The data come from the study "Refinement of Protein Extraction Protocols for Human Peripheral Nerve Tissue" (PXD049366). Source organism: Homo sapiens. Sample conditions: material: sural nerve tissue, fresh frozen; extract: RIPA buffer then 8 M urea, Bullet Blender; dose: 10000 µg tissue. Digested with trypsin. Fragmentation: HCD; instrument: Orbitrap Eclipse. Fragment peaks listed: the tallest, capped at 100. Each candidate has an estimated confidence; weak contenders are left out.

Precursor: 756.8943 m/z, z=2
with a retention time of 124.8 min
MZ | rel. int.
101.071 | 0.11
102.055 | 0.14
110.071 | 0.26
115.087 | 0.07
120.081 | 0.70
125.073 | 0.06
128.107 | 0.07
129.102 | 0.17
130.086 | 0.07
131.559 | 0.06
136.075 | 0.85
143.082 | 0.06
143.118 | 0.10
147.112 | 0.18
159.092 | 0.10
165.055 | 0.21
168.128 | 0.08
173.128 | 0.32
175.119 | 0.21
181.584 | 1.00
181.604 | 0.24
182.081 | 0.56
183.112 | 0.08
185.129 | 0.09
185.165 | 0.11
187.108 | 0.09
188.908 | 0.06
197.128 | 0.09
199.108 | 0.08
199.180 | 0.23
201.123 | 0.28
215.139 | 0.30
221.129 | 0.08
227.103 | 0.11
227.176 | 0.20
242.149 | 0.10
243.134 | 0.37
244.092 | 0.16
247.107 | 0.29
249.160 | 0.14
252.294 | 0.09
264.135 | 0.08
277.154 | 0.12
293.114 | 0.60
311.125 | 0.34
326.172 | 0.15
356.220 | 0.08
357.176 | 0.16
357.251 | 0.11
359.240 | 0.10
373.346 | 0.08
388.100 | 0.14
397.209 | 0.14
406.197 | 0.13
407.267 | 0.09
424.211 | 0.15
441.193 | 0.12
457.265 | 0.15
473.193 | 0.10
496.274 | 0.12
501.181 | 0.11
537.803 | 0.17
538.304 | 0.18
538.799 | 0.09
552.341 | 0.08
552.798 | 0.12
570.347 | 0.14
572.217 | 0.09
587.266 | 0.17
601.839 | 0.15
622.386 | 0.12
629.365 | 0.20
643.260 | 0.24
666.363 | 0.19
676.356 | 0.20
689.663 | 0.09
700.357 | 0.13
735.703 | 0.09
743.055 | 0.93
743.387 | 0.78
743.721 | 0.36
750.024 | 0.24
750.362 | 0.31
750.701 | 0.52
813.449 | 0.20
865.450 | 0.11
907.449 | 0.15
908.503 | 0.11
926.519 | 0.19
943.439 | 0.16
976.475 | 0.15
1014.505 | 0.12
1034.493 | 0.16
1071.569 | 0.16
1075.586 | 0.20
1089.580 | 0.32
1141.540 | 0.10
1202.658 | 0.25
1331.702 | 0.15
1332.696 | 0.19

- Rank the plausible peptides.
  {"LLETIDQLYLEY": "confident"}

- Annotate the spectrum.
  - Q immonium, 101.071
- E immonium, 102.055
- Y immonium, 136.075
- y1, 182.081
- a2, 199.180
- b2, 227.176
- y2-H2O, 293.114
- y2, 311.125
- b3, 356.220
- int IDQ, 357.176
- y3-H2O, 406.197
- y3, 424.211
- b4, 457.265
- b5-H2O, 552.341
- b5, 570.347
- y4, 587.266
- y5, 700.357
- b7, 813.449
- b8-H2O, 908.503
- b8, 926.519
- y7, 943.439
- b9-H2O, 1071.569
- b9, 1089.580
- b10, 1202.658
- b11, 1331.702
- b11 M+1, 1332.696

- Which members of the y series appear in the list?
  y1, y2, y3, y4, y5 and y7.